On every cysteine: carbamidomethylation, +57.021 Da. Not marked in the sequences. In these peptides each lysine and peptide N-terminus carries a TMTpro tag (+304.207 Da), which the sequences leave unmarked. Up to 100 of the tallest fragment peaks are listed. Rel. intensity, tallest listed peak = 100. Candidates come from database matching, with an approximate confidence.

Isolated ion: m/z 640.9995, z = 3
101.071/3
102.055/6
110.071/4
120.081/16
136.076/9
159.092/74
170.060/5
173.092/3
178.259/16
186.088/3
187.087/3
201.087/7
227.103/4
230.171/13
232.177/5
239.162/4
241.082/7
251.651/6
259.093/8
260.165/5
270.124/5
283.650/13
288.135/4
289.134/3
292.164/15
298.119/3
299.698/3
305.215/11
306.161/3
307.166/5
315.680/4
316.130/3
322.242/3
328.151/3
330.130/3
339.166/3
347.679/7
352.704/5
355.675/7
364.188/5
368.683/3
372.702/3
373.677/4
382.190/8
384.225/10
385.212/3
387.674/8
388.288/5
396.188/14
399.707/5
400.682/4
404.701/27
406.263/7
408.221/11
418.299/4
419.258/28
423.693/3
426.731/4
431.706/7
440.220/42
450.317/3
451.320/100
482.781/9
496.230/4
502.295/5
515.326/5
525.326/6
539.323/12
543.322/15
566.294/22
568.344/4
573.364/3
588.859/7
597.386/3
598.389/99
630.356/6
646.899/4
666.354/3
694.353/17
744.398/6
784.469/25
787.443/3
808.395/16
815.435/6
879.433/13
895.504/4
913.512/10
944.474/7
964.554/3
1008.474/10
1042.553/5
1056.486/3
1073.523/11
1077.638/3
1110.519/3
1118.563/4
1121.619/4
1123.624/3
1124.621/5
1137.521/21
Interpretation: NM[Oxidation]QNAEEWFK
Match confidence: high
Also possible: n/a
Modifications: oxidation on M2
Calculated monoisotopic mass: 1919.9697 Da
Share of listed intensity explained: 58%
Backbone bonds with an ion: 9 of 9
Organism: Mus musculus
Precursor neutral mass: 1919.977 Da
Order not shown by the fragments: none
Fragment assignments:
immonium Q	101.071
immonium E	102.055
immonium F	120.081
immonium W	159.092
internal-AE-CO	173.092
internal-NA	186.088
internal-AE	201.087
internal-EE-H2O	241.082
internal-EE	259.093
internal-EW-CO	288.135
internal-EW-H2O	298.119
y(2)++	299.698
cleaved tag	305.215
internal-EW	316.130
internal-AEE	330.130
y(3)-NH3++	384.225
b(1)	419.258
y(1)	451.320
b(2)-CH4SO	502.295
b(2)	566.294
y(2)	598.389
b(3)-CH4SO	630.356
a(3)	666.354
b(3)	694.353
b(4)-CH4SO	744.398
y(3)	784.469
b(4)	808.395
b(5)-CH4SO	815.435
b(5)	879.433
y(4)-H2O	895.504
y(4)	913.512
b(6)-CH4SO	944.474
b(6)	1008.474
y(5)	1042.553
b(7)-CH4SO	1073.523
b(7)	1137.521

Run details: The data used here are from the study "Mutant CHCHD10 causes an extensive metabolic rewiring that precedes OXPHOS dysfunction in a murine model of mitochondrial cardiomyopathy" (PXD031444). The analysed material came from Mus musculus. Sample details: material: heart. Enzyme used for proteolysis: trypsin. Which instrument and fragmentation? Orbitrap Fusion Lumos and HCD.